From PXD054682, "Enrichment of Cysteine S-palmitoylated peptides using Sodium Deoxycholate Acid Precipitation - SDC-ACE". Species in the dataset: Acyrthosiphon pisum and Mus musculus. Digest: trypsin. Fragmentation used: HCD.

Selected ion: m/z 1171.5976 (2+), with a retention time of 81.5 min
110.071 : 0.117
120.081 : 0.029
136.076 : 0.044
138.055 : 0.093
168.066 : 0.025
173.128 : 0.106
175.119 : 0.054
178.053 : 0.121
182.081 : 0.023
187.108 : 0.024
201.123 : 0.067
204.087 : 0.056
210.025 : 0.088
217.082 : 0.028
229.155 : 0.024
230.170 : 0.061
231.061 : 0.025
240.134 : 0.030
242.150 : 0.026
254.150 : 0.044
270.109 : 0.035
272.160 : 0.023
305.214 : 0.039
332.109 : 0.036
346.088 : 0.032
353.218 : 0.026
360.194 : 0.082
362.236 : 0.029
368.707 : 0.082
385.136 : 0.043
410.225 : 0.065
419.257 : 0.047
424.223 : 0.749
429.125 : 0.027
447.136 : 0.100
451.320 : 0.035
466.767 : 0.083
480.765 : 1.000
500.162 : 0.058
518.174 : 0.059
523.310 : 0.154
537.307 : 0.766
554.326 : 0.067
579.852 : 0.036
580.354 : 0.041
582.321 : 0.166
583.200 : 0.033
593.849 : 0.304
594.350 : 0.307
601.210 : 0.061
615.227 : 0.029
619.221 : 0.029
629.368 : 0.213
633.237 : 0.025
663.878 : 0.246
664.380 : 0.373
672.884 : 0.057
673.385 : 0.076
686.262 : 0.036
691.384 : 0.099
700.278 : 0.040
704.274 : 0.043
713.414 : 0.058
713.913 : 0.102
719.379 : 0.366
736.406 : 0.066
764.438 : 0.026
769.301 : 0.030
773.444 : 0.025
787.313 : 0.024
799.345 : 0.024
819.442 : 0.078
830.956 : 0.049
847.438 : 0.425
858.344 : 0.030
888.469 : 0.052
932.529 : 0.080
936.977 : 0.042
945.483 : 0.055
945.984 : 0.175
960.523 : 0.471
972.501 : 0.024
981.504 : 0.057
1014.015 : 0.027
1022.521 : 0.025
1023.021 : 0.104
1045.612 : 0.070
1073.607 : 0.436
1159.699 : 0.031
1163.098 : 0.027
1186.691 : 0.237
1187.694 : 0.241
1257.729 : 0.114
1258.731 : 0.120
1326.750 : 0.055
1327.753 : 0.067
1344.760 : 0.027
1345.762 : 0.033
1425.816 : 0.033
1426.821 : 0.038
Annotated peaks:
182.081,y1
362.236,b1
419.257,b2
582.321,b3
719.379,b4
847.438,b5
960.523,b6
1073.607,b7
1186.691,b8
1257.729,b9
629.368,b9^2+
1344.760,b10
672.884,b10^2+
945.483,b15^2+
1326.750,b10-H2O
663.878,b10-H2O^2+
1425.816,b11-H2O
713.414,b11-H2O^2+
936.977,b15-NH3^2+
1022.521,b17-H2O^2+
554.326,a3
691.384,a4
819.442,a5
932.529,a6
1045.612,a7
254.150,int. IAS-H2O
272.160,int. IAS
332.109,int. TDD
346.088,int. DDD
447.136,int. TDDD
110.071,imm H
136.076,imm Y
305.214,intact tag
664.380,b10-H2O^2+ isotope
673.385,b10^2+ isotope
1187.694,b8 isotope
1258.731,b9 isotope
1327.753,b10-H2O isotope
1345.762,b10 isotope
1426.821,b11-H2O isotope
Best candidate: [+304.2071]-GGYHQLIIASVTDDDATVY (0.99)
PTMs: a TMTpro tag on the N-terminus; Monoisotopic mass: 2341.1762 Da; Mass error: +1.9 ppm; Bond coverage: 12 of 18; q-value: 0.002; Observed mass: 2341.181 Da; Residues whose order the peaks leave open: V11-D15, A16-V18